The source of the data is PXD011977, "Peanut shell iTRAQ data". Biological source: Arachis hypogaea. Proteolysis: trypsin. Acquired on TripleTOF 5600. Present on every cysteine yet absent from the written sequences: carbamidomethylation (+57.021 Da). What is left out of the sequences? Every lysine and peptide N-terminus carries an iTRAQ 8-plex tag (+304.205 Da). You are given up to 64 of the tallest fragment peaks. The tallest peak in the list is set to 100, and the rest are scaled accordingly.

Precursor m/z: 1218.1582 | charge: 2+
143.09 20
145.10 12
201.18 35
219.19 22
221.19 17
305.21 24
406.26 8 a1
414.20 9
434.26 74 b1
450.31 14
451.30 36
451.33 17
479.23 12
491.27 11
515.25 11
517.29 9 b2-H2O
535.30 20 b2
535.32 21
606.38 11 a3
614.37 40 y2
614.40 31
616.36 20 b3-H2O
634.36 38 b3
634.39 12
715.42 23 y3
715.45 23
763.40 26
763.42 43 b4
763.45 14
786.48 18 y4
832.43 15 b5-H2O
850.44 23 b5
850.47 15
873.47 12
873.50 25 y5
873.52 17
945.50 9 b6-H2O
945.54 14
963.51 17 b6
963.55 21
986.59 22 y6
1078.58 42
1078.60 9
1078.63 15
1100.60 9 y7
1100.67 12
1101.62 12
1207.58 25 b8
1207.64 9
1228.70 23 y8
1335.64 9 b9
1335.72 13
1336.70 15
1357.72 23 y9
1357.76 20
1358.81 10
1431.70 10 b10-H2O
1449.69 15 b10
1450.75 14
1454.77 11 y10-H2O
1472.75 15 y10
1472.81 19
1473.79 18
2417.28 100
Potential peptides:
  ETVESIDEQNLSATYK | 99%
PTMs: only the fixed ones
Formula: C91[13C]14H171N25[15N]2O38
Monoisotopic mass: 2434.2689 Da
Share of listed intensity explained: 42%
Bonds covered: 14 of 15
Measured neutral mass: 2434.302 Da
Residues whose order the peaks leave open: Y15-K16